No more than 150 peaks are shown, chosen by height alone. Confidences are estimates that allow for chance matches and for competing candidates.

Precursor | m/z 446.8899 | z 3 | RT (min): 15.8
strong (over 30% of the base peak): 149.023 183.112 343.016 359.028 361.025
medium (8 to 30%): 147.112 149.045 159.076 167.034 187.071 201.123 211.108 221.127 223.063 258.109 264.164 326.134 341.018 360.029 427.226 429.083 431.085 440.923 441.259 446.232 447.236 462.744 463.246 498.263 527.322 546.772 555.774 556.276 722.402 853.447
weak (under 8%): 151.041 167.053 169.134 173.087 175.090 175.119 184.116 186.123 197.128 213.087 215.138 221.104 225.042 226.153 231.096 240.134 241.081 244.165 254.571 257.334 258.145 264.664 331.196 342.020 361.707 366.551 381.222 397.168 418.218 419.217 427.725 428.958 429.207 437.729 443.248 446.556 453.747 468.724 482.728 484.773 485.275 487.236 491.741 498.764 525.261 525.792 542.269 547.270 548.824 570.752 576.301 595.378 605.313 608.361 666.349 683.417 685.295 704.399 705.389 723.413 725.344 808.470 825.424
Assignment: EVDAAMNARPHK
Posterior probability: 99%
Theoretical neutral mass: 1337.6510 Da
Precursor error: -2.3 ppm
Matched intensity: 26%
Backbone bonds with an ion: 9 of 11
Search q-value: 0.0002
Measured neutral mass: 1337.648 Da
Cleavage: one end was not made by the enzyme
Peak labels: y10^2 555.774; y8^2 462.744; y1 147.112; a2 201.123; y6 722.402; y10^2 M+1 556.276; y8^2 M+1 463.246; y7^2 427.226; b3-H2O 326.134; y9^2 498.263; y7 853.447; b2-H2O 211.108; y10-H2O^2 546.772; DAA internal 258.109; y10-H2O^2 M+1 547.270; y9^2 M+1 498.764; y5 608.361; b4-H2O 397.168; y11^2 605.313; y3 381.222; y7^2 M+1 427.725; y6^2 361.707

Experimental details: Sample organism: Cricetulus griseus. Sample conditions: strain: CHO-K1 (monoclonal antibody producing); material: cells; medium: SFM-II; treatment: 37 °C (no shift). Digestion was done with trypsin. Acquired on Orbitrap Eclipse with HCD.